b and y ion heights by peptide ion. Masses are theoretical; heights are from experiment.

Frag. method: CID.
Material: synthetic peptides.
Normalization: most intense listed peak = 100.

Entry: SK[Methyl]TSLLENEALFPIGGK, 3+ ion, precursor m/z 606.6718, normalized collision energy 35
230.150	6	b2
261.156	6	y3
309.684	4	y6^2
366.226	4	y7^2
374.240	1	y4
387.224	2	b7^2
401.745	4	y8^2
444.245	5	b8^2
471.293	48	y5
508.767	41	b9^2
523.287	8	y10^2
531.314	3	b5
544.285	55	b10^2
587.809	8	y11^2
600.827	5	b11^2
618.361	100	y6
644.398	11	b6
674.361	21	b12^2
700.893	1	y13^2
722.888	2	b13^2
731.445	56	y7
773.440	11	b7
779.430	11	b14^2
794.933	3	y15^2
802.482	38	y8
807.940	3	b15^2
836.451	2	b16^2
887.483	4	b8
931.525	3	y9
1016.526	4	b9
1045.568	2	y10
1087.563	5	b10
1200.647	1	b11

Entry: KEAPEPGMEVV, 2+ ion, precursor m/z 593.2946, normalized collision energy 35
217.155	4	y2
258.145	2	b2
329.182	14	b3
346.197	3	y3
355.179	3	b7^2
420.700	1	b8^2
426.235	4	b4
477.238	2	y4
485.221	9	b9^2
534.259	100	y5
555.277	68	b5
631.312	62	y6
652.330	2	b6
709.352	4	b7
760.355	3	y7
840.392	14	b8
857.407	15	y8
928.444	5	y9
969.435	22	b9
1068.503	11	b10

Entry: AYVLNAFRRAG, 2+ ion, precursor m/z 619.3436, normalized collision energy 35
235.108	73	b2
303.178	15	y3
303.677	5	y5^2
334.176	45	b3
339.196	6	y6^2
396.217	7	y7^2
447.260	7	b4
452.759	14	y8^2
459.279	5	y4
468.259	2	b8^2
502.293	29	y9^2
546.309	100	b9^2
561.303	13	b5
581.828	21	b10^2
583.825	22	y10^2
606.347	8	y5
632.340	7	b6
677.384	8	y6
779.409	5	b7
791.427	11	y7
904.511	8	y8
935.510	14	b8
1003.580	5	y9
1091.611	8	b9

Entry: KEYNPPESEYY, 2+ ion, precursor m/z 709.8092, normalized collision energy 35
345.145	15	y2
421.208	6	b3
473.219	1	b8^2
474.187	2	y3
535.251	41	b4
537.741	5	b9^2
561.219	6	y4
619.272	50	b10^2
632.304	6	b5
690.262	1	y5
787.314	7	y6
858.399	13	b7
884.367	100	y7
945.431	5	b8
998.410	9	y8
1074.474	33	b9
1237.537	22	b10

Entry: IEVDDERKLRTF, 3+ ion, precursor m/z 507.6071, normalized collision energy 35
243.134	14	b2
342.202	2	b3
410.761	4	y6^2
475.283	23	y7^2
532.796	5	y8^2
572.256	4	b5
590.309	10	y9^2
639.844	100	y10^2
678.367	2	b11^2
704.365	49	y11^2